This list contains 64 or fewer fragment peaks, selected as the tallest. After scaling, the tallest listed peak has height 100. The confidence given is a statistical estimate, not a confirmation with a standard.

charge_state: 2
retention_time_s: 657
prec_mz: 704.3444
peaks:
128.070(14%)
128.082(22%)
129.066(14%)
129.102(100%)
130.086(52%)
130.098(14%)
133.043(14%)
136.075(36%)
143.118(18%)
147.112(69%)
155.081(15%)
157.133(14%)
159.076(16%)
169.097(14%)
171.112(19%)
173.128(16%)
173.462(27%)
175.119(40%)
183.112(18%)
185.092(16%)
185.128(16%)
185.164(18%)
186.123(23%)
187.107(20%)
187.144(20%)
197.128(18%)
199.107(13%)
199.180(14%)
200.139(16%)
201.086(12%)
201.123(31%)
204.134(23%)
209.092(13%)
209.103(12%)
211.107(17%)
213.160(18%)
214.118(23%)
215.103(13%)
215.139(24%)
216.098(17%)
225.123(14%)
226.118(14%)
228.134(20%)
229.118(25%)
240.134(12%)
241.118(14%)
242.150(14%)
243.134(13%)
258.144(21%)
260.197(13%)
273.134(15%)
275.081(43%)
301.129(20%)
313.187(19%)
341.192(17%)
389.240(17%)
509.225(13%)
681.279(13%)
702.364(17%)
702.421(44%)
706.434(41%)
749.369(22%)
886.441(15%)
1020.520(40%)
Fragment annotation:
147.11 y1 +K
204.13 y2 +G
341.19 y3 +H
749.37 y7
1020.52 y10 +GTI
275.08 b2 +C[Carbamidomethyl]N
129.10 y1-H2O
130.09 y1-NH3
186.12 y2-H2O
187.11 y2-NH3
133.04 a1
Leading candidate: C[Carbamidomethyl]NIGTIGHVDHGK 99%
Modifications: carbamidomethylation on C1 | Molecular formula: C58H94N20O19S | Monoisotopic mass: 1406.6725 Da | Mass error: +1.3 ppm | Matched intensity: 30% | Peptide ends: one end was not made by the enzyme | Order taken from the database: C1-N2, G4-I6, G7-D10

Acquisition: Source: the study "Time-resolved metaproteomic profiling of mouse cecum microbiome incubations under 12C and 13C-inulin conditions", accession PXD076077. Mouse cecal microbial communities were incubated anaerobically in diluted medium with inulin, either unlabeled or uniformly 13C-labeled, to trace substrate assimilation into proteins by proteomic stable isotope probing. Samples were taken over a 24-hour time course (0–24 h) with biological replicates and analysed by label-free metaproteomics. The protease here was trypsin. Data were collected with HCD fragmentation on Orbitrap Fusion.